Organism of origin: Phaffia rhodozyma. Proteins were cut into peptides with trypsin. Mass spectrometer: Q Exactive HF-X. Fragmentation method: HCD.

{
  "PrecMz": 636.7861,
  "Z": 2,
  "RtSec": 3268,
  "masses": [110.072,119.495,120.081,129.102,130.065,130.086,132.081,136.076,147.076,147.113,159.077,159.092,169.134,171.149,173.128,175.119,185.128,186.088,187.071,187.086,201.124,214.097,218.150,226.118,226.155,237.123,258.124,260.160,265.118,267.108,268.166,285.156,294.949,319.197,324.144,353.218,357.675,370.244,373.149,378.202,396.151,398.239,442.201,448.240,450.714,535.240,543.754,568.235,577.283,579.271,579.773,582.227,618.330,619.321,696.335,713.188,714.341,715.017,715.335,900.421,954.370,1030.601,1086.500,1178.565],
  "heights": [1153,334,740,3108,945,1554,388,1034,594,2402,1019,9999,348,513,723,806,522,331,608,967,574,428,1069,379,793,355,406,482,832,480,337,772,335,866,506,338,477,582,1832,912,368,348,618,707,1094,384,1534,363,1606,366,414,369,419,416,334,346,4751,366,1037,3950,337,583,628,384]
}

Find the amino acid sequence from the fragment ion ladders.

Neutral precursor mass: 1271.558 Da, from m/z 636.7861 at charge 2+.

y ladder from the C-terminus, baseline water + proton = 19.018:
y1 147.113: +128.095 = K
y2 218.150: +71.037 = A
y3 319.197: +101.047 = T
y4 448.240: +129.043 = E
y5 577.283: +129.043 = E
y6 714.341: +137.058 = H
y7 900.421: +186.080 = W
y8 1086.500: +186.079 = W
The last y ion falls 186.06 short of MH+, which corresponds to a gap, perhaps W, or A + D, or E + G

b series, N-terminal end first, starting from the mass of a proton (1.007):
b? 187.071: +186.064 = a gap, perhaps W, or A + D, or E + G
b? 373.149: +186.078 = W
b? 954.370: +581.221 = an unassigned stretch
From the last b ion up to MH+ less water: 300.18 = an unassigned stretch

Partial sequence: <gap 186.064>WWHEETAK.

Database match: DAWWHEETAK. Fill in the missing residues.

Gap 186.064 -> DA (186.064)
Its calculated mass is 1271.557 Da, and the precursor gives 1271.558.

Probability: 99%
Interpreted peaks:
m/z 159.092: immonium W
m/z 714.341: y6
m/z 900.421: y7
m/z 129.102: y1-18
m/z 147.113: y1
m/z 373.149: b3
m/z 577.283: y5
m/z 130.086: y1-17
m/z 543.754: y8^2+
m/z 110.072: immonium H
m/z 450.714: y7^2+
m/z 218.150: y2
m/z 159.077: a2
m/z 319.197: y3
m/z 448.240: y4
m/z 1086.500: y8
m/z 442.201: y7-17^2+
m/z 187.071: b2
m/z 201.124: y2-17
m/z 324.144: int(WH)
m/z 267.108: int(HE)
m/z 357.675: y6^2+
m/z 579.773: y9^2+ isotope
m/z 258.124: int(AW)
m/z 535.240: y8-17^2+
m/z 582.227: int(WHEE)
m/z 396.151: int(HEE)
m/z 579.271: y9^2+
m/z 954.370: b7
m/z 696.335: y6-18